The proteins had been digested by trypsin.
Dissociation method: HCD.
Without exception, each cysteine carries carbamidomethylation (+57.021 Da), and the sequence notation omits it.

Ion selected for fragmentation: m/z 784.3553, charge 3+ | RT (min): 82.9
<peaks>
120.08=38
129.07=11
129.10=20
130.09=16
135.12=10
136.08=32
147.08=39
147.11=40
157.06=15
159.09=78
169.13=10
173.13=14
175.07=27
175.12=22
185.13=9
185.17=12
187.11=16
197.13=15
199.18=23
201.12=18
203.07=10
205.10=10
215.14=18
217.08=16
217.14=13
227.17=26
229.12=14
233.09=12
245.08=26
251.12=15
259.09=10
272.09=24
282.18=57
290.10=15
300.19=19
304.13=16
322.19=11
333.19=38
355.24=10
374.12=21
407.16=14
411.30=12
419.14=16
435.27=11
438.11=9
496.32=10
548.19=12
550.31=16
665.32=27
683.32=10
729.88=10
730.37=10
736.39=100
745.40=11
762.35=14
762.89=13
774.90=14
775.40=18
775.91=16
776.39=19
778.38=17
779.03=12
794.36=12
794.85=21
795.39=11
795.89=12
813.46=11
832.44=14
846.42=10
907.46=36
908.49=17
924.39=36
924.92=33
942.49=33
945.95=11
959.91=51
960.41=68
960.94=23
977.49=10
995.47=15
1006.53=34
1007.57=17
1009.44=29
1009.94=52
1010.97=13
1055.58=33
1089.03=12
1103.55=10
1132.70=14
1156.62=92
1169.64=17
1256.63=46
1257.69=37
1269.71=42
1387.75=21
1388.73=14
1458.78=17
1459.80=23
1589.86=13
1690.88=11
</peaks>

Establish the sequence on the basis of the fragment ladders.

The precursor ion at m/z 784.3553 carries charge 3+, so its neutral mass is 2350.044 Da.

y series, read from the C-terminus, beginning at water plus a proton (19.018):
y1 175.12: +156.10 = R
y2 322.19: +147.07 = F
y3 435.27: +113.08 = L/I
y4 550.31: +115.04 = D
y5 665.32: +115.01 = D
y? 907.46: +242.14 = a mass that would fit E + L/I, or K + N
y? 1006.53: +99.07 = V
y? 1256.63: +250.10 = a mass that would fit S + Y
The whole peptide (MH+) lies 1094.42 above the last y ion, matching a gap, not read here

From a start of one proton (1.007), the b ions read from the N-terminal end:
b2 175.07: +174.06 = maybe S + S
b3 290.10: +115.03 = D
b4 419.14: +129.04 = E
b5 548.19: +129.05 = E

From b 548.19, y 1256.63 and the neutral mass: 547.24 = a gap, not read here

So far the sequence reads (174.06 Da)DEE(547.24 Da)(250.10 Da)V(242.14 Da)DDLFR, with masses in place of the unread parts. I and L are not distinguished.

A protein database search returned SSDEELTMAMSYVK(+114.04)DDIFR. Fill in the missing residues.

174.06 Da is SS, whose residues add up to 174.064.
547.24 Da is LTMAM, whose residues add up to 547.250.
250.10 Da is SY, whose residues add up to 250.095.
242.14 Da is K(+114.04), whose residues add up to 242.138.
Total: 2350.046 Da calculated, 2350.044 Da from the precursor.

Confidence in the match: firm, 99%
What each peak is:
120.08 → imm F
136.08 → imm Y
147.08 → a2
157.06 → b2-H2O
175.07 → b2
175.12 → y1
272.09 → b3-H2O
290.10 → b3
304.13 → internal-TMA
322.19 → y2
374.12 → internal-DEE
419.14 → b4
435.27 → y3
548.19 → b5
550.31 → y4
665.32 → y5
795.39 → y12²⁺
795.89 → y12²⁺ 13C
907.46 → y6
1006.53 → y7
1256.63 → y9